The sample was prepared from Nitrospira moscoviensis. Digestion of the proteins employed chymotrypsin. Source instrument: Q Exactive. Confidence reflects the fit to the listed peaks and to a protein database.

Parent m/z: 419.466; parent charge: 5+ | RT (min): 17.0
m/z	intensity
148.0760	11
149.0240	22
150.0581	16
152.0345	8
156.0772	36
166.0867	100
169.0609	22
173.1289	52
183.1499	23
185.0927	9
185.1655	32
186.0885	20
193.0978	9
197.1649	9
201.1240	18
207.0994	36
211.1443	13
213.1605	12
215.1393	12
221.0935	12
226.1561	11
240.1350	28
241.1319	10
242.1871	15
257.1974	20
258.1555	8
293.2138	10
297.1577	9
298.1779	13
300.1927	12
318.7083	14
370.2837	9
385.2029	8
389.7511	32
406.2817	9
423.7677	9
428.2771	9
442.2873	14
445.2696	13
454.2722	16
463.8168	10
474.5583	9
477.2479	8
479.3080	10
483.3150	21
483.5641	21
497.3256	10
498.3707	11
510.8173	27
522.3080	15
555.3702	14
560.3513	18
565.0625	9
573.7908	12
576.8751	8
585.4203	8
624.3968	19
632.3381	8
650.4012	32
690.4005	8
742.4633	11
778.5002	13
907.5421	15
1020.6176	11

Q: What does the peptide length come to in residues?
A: The peptide has 17 residues.

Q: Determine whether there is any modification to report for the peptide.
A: No reportable modification.

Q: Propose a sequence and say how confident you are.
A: {"YGQKKIKKVIEKKRTVF": 0.99}

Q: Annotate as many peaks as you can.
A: y1 = 166.09, y4 = 522.31, y5 = 650.40, y6 = 778.50, y6^2 = 389.75, y7 = 907.54, y7^2 = 454.27, y8 = 1020.62, y8^2 = 510.82, y9^2 = 560.35, y10^2 = 624.40, b2 = 221.09, b4 = 477.25, b7^2 = 423.77, y1-H2O = 148.08, y7-H2O^2 = 445.27, b8-NH3^2 = 479.31, a2 = 193.10, KKI internal = 370.28